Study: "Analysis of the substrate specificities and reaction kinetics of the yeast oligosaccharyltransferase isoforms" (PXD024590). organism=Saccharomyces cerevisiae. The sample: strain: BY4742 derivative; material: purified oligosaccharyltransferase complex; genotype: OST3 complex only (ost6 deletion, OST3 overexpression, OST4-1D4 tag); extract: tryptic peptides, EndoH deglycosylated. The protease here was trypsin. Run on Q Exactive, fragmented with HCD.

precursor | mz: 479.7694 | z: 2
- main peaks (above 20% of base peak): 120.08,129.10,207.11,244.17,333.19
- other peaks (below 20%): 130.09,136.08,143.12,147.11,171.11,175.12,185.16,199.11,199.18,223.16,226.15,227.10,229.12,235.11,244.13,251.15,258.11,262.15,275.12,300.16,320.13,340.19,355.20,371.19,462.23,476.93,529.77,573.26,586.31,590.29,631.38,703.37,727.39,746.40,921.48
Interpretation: AALLQEASR
Confidence: very strong
Formula: C40H71N13O14
Error: -0.1 ppm
Share of listed intensity explained: 19%
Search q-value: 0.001
Termini: one end was not made by the enzyme
Order not fixed by the main ion series: A1-L3
Fragment matches: y1 (175.12); y2 (262.15); y3 (333.19); y4 (462.23); y5-NH3 (573.26); y5 (590.29); y6 (703.37)